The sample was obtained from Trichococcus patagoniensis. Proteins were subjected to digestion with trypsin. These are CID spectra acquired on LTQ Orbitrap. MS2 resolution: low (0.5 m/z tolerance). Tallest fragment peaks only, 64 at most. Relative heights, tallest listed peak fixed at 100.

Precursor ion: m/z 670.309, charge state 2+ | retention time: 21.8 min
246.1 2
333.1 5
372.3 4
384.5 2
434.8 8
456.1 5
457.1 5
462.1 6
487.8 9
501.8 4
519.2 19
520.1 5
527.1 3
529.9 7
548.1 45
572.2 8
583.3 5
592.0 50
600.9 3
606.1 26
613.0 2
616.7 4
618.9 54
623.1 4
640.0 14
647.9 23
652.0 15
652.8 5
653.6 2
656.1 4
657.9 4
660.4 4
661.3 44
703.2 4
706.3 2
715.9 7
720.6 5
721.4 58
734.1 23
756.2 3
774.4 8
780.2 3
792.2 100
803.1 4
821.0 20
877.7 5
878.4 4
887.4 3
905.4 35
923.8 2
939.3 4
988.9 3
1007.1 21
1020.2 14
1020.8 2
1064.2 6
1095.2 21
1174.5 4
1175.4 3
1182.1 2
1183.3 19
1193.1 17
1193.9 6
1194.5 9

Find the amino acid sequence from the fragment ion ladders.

The precursor at m/z 670.309, charge 2+, has a neutral mass of 1338.603 Da.

Reading from the C-terminal end, the y series starts at water plus a proton (19.018):
y ion 333.1: +314.1 = a gap consistent with K/Q + W
y ion 462.1: +129.0 = E
y ion 519.2: +57.1 = G
y ion 606.1: +86.9 = S
y ion 721.4: +115.3 = D
y ion 792.2: +70.8 = A
y ion 905.4: +113.2 = L/I
y ion 1020.2: +114.8 = D
y ion 1183.3: +163.1 = Y
Step from the final y ion to the whole peptide (MH+): 156.3 = a gap consistent with R, or G + V

b series, reading in from the N-terminus, initial value a proton (1.007):
b ion 434.8: +433.8 = a gap that this step does not resolve
b ion 548.1: +113.3 = L/I
b ion 618.9: +70.8 = A
b ion 734.1: +115.2 = D
b ion 821.0: +86.9 = S
b ion 1007.1: +186.1 = a gap consistent with W, or A + D, or E + G, or S + V
b ion 1064.2: +57.1 = G
b ion 1193.1: +128.9 = E
The whole peptide (MH+ - H2O) lies 128.5 above the last b ion, matching K/Q

That gives [gap 156.3]YDLADSGEGE(K/Q); these steps do not settle the rest. L is written for L/I.

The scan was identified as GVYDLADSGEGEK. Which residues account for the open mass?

Gap 156.3 -> GV (156.090)
Whole peptide: calculated 1338.594 Da, measured 1338.603.

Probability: 99%
Explained peaks: 792.2 y(8), 721.4 y(7), 618.9 b(6), 592.0 y(11)++, 548.1 b(5), 661.3 parent-H2O++, 905.4 y(9), 606.1 y(6), 734.1 b(7), 1007.1 b(10), 821.0 b(8), 1183.3 y(11), 519.2 y(5), 1193.1 b(12), 1020.2 y(10), 434.8 b(4), 1064.2 b(11), 1193.9 b(12) M+1, 462.1 y(4), 333.1 y(3), 803.1 b(8)-H2O